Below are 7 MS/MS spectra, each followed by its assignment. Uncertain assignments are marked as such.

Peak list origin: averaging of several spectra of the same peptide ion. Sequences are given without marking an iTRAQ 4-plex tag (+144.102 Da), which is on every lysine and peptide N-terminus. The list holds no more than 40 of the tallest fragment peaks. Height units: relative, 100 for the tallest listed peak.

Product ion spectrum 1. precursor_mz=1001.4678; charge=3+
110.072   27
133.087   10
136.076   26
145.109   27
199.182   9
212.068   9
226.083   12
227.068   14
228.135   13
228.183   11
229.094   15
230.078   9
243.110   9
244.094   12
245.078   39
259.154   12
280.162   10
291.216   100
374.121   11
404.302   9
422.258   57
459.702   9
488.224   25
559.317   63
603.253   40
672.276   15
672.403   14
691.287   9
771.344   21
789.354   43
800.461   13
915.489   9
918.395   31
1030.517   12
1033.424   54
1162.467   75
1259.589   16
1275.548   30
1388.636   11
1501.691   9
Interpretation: NNDDSVEDELLLNQNDDDQLHMK 99%
Calculated monoisotopic mass: 3001.3815 Da; Residues whose order the peaks leave open: N2-D3, S5-V6, L12-Q14, N15-D16
Peak annotations: 291.216 (y(1)), 1162.467 (b(9)), 559.317 (y(3)), 422.258 (y(2)), 1033.424 (b(8)), 789.354 (b(6)), 603.253 (b(4)), 245.078 (int. ED), 918.395 (b(7)), 1275.548 (b(10)), 145.109 (tag ion), 110.072 (imm H), 488.224 (b(3)), 771.344 (b(6)-H2O), 1259.589 (y(9)), 672.276 (b(5)-H2O), 672.403 (y(4)), 227.068 (int. ED-H2O), 800.461 (y(5)), 228.135 (int. LN), 259.154 (b(1)), 1030.517 (y(7)), 244.094 (int. DQ), 374.121 (int. EDE), 1388.636 (b(11)), 280.162 (y(3)^2+), 915.489 (y(6)), 230.078 (int. ND), 243.110 (int. NQ), 1501.691 (prec^2+)

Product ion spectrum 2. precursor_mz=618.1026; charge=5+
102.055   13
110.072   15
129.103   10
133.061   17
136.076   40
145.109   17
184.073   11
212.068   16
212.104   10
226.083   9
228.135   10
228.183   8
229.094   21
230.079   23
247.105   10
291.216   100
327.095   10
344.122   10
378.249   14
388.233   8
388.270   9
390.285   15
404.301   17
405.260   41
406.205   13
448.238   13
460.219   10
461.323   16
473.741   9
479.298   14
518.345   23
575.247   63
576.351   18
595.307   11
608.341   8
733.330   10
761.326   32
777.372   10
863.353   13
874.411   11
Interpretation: NIHNMGYVDNNNINQDDPNLADGLK 60%; other 40%
Peak annotations: 291.216 (y(1)), 136.076 (imm Y), 576.351 (y(4)), 145.109 (tag ion), 404.301 (y(2)), 461.323 (y(3)), 110.072 (imm H), 406.205 (b(6)^2+), 344.122 (int. DNN)

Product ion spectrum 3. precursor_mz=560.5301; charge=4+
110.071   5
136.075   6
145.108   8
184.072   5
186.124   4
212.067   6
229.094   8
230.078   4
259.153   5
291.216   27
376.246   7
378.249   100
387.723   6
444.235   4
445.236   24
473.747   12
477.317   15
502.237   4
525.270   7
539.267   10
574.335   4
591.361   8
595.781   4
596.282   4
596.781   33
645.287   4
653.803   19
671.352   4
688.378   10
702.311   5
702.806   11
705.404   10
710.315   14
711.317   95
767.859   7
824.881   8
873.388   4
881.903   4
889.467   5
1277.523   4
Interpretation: NNEKDGMDNDINNVSK 99%
Calculated monoisotopic mass: 2238.0912 Da; Residues whose order the peaks leave open: N2-E3
Peak annotations: 378.249 (y(2)), 711.317 (b(10)^2+), 596.781 (b(8)^2+), 291.216 (y(1)), 445.236 (b(5)^2+), 653.803 (b(9)^2+), 477.317 (y(3)), 473.747 (b(6)^2+), 702.806 (b(10)-NH3^2+), 539.267 (b(7)^2+), 688.378 (y(5)-NH3), 705.404 (y(5)), 229.094 (int. NN), 591.361 (y(4)), 824.881 (b(12)^2+), 145.108 (tag ion), 767.859 (b(11)^2+), 387.723 (b(4)^2+), 702.311 (b(10)-H2O^2+), 889.467 (b(5)), 259.153 (b(1)), 230.078 (int. DN), 502.237 (b(3)), 873.388 (b(13)-NH3^2+), 574.335 (y(4)-NH3), 645.287 (b(9)-NH3^2+), 881.903 (b(13)^2+)

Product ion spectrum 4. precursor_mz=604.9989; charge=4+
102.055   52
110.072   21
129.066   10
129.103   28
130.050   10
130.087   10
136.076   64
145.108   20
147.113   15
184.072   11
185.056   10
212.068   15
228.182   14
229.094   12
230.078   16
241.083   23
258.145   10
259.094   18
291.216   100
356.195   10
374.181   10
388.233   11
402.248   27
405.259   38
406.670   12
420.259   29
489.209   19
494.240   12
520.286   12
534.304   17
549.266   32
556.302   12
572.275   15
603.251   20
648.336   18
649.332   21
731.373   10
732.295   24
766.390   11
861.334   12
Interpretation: NDDNEEEEEYENNDNEK 99%
Calculated monoisotopic mass: 2415.9666 Da; Residues whose order the peaks leave open: N1-D2, E7-N13
Peak annotations: 291.216 (y(1)), 136.076 (imm Y), 102.055 (imm E), 420.259 (y(2)), 402.248 (y(2)-H2O), 732.295 (b(5)), 241.083 (int. EE-H2O), 649.332 (y(4)), 145.108 (tag ion), 603.251 (b(4)), 489.209 (b(3)), 259.094 (int. EE), 534.304 (y(3)), 230.078 (int. DN), 229.094 (int. NN), 861.334 (b(6)), 374.181 (b(2))

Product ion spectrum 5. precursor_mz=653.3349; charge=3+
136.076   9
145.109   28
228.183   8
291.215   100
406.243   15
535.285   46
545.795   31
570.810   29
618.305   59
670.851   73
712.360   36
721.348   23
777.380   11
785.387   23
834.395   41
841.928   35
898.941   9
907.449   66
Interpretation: MINDAEKFADEDK 99%
Calculated monoisotopic mass: 1956.9828 Da; Residues whose order the peaks leave open: N3-D4, A5-E6, A9-D10
Peak annotations: 291.215 (y(1)), 670.851 (y(9)^2+), 618.305 (b(4)), 535.285 (y(3)), 834.395 (b(12)^2+), 712.360 (b(10)^2+), 841.928 (y(12)^2+), 545.795 (b(7)^2+), 570.810 (y(7)^2+), 145.109 (tag ion), 785.387 (y(11)^2+), 721.348 (y(5)), 406.243 (y(2))

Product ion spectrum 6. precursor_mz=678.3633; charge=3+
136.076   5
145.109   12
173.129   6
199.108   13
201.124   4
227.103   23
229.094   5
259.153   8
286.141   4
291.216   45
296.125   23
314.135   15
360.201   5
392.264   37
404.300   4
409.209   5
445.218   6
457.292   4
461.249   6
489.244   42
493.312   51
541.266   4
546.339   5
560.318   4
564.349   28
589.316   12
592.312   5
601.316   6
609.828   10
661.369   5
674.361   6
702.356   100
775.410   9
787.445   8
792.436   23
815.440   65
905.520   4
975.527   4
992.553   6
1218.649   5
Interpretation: NTEVNLPESLNNATTK 99%
Calculated monoisotopic mass: 2032.0680 Da; Residues whose order the peaks leave open: V4-N5, P7-E8
Peak annotations: 702.356 (b(5)), 815.440 (b(6)), 493.312 (y(3)), 291.216 (y(1)), 489.244 (b(3)), 392.264 (y(2)), 564.349 (y(4)), 296.125 (int. PES-H2O), 792.436 (y(6)), 227.103 (int. PE), 314.135 (int. PES), 199.108 (int. PE-CO), 145.109 (tag ion), 609.828 (y(10)^2+), 775.410 (y(6)-NH3), 259.153 (b(1)), 787.445 (a(6)), 601.316 (y(10)-NH3^2+), 461.249 (a(3)), 992.553 (y(8)), 674.361 (a(5)), 173.129 (int. SL-CO), 360.201 (b(2)), 546.339 (y(4)-H2O), 1218.649 (y(10)), 229.094 (int. NN), 661.369 (y(5)-NH3), 592.312 (y(15)^3+), 541.266 (int. PESLN), 975.527 (y(8)-NH3), 905.520 (y(7)), 201.124 (int. SL)

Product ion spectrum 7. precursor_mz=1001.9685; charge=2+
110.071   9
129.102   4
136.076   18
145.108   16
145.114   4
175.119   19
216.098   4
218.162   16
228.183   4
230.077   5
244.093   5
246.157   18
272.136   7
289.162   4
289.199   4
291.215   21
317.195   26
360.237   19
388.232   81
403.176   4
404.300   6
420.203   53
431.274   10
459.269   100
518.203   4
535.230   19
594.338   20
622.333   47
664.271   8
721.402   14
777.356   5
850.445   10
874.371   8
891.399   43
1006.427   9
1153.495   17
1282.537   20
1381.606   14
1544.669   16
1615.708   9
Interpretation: TAAAYVEFDNIEDMNR 99%
Calculated monoisotopic mass: 2001.9224 Da; Residues whose order the peaks leave open: none
Peak annotations: 459.269 (b(4)), 388.232 (b(3)), 420.203 (y(3)), 622.333 (b(5)), 891.399 (y(7)), 317.195 (b(2)), 594.338 (a(5)), 1282.537 (y(10)), 175.119 (y(1)), 360.237 (a(3)), 535.230 (y(4)), 136.076 (imm Y), 246.157 (b(1)), 1153.495 (y(9)), 218.162 (a(1)), 1544.669 (y(12)), 145.108 (tag ion), 1381.606 (y(11)), 721.402 (b(6)), 850.445 (b(7)), 431.274 (a(4)), 1006.427 (y(8)), 1615.708 (y(13)), 874.371 (y(7)-NH3), 664.271 (y(5)), 272.136 (y(2)-NH3), 777.356 (y(6)), 230.077 (int. DN), 403.176 (y(3)-NH3), 289.162 (y(2)), 289.199 (a(2)), 518.203 (y(4)-NH3)

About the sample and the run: Species of origin: Plasmodium falciparum. Frag. method: HCD.